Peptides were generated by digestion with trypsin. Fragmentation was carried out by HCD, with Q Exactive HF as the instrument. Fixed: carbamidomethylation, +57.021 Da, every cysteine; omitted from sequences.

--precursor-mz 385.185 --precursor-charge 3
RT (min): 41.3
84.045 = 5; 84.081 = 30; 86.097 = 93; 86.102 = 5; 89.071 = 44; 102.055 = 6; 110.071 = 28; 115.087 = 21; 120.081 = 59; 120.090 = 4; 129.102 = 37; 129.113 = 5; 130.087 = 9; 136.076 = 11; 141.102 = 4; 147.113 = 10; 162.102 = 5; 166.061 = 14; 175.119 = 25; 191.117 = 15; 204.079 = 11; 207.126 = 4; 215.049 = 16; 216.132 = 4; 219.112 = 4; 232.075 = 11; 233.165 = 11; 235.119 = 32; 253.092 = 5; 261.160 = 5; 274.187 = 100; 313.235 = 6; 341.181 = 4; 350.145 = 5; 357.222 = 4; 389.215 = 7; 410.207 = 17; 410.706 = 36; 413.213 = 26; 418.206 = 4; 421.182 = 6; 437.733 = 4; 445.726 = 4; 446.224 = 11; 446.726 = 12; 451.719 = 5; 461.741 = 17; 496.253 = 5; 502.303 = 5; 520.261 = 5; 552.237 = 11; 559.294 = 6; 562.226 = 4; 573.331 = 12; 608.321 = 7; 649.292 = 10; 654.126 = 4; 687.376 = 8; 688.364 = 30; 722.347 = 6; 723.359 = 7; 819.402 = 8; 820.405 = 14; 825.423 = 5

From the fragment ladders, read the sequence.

The precursor appears at m/z 385.185 with charge 3+; its neutral mass is 1152.533 Da.

Here is the y series, read from the C-terminus and starting from water plus a proton (19.018):
y1 175.119: +156.101 = R
y2 274.187: +99.068 = V
y3 389.215: +115.028 = D
y4 502.303: +113.088 = L/I
y5 573.331: +71.028 = A
y6 688.364: +115.033 = perhaps D
y7 825.423: +137.059 = H
What remains between the final y ion and the whole peptide (MH+)? 328.12 = unidentified residues

So far the sequence reads (328.12 Da)H(115.033 Da)ALDVR, with masses in place of the unread parts. Leu and Ile weigh the same, so both are written L.

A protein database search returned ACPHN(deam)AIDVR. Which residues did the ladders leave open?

AC(cam)P weighs 328.121, for the gap of 328.12.
N(deam) weighs 115.027, for the gap of 115.033.
Total: 1152.535 Da calculated, 1152.533 Da from the precursor.

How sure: 98%
Peak identities: 175.119 y1; 274.187 y2; 389.215 y3; 502.303 y4; 573.331 y5; 688.364 y6; 825.423 y7; 413.213 y7++; 461.741 y8++; 232.075 b2; 204.079 a2; 350.145 int(PHN(deam)); 421.182 int(PHN(deam)A); 649.292 int(PHN(deam)AID); 86.097 imm(L/I); 110.071 imm(H); 129.113 imm(R)